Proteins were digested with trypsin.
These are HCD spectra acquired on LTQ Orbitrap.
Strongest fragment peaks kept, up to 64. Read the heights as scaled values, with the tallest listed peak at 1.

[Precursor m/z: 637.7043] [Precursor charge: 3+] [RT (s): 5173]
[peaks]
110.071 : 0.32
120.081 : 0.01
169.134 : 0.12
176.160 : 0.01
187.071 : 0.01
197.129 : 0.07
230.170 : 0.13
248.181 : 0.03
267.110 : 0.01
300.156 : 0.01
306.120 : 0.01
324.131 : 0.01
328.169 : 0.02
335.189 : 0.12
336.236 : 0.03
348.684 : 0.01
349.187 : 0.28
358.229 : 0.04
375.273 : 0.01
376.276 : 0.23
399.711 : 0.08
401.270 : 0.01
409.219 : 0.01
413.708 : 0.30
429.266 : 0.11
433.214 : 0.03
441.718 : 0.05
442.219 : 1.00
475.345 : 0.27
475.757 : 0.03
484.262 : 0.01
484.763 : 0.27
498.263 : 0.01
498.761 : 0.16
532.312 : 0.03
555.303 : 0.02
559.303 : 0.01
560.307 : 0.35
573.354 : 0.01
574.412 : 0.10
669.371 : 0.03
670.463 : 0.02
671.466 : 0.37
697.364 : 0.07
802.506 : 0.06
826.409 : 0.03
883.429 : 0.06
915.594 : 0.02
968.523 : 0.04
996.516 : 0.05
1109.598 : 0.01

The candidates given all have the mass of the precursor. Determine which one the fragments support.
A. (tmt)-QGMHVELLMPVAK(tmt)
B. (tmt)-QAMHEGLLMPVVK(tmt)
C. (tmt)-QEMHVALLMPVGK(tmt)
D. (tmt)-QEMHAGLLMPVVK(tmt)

Option B.

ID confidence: 99%
Fragment ions:
imm. H 110.071
int. PV-28 169.134
int. EG 187.071
int. PV 197.129
intact tag 230.170
int. HE 267.110
int. EGL 300.156
int. HEG-18 306.120
int. HEG 324.131
int. MPV 328.169
y4(2+) 336.236
b4(2+) 349.187
b1 358.229
y1 376.276
a2 401.270
b5(2+) 413.708
b2 429.266
b6-18(2+) 433.214
b6(2+) 442.219
y2 475.345
b7(2+) 498.761
a3 532.312
b8(2+) 555.303
b3 560.307
y3 574.412
a4 669.371
y4 671.466
b4 697.364
y5 802.506
b5 826.409
b6 883.429
y6 915.594
a7 968.523
b7 996.516
b8 1109.598